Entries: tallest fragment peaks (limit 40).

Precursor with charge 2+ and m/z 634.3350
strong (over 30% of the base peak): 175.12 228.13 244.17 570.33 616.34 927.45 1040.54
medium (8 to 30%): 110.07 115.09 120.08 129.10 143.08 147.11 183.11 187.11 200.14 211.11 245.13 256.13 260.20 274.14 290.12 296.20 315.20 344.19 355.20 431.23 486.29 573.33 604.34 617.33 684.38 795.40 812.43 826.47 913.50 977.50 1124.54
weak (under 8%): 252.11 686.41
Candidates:
#1 LNIDQNPGTAPK	0.99
Modifications: none
Molecular formula: C54H90N16O19
Calculated monoisotopic mass: 1266.6568 Da
Explained intensity: 56%
Bonds covered: 9 of 11
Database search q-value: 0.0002
From protein: Thioredoxin (trxA, A0A0M7H6M2)
Protein's organism: Enterobacter cloacae
Observed mass: 1266.655 Da
Order taken from the database: L1-N2, G8-T9
Peaks accounted for:
mz,ion
228.13,b2
927.45,y9
570.33,y6
1040.54,y10
244.17,y2
200.14,a2
812.43,y8
684.38,y7
211.11,b2-NH3
129.10,y1-H2O
147.11,y1
315.20,y3
795.40,b7
256.13,int. PGT

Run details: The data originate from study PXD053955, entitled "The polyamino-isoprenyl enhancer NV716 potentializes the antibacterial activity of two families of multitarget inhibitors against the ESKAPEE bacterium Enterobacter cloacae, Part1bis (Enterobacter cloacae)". Sample source (organism): Enterobacter cloacae. The protease used was trypsin. Acquired on Q Exactive Plus. The software merged each recognised isotope cluster into one peak at charge 1.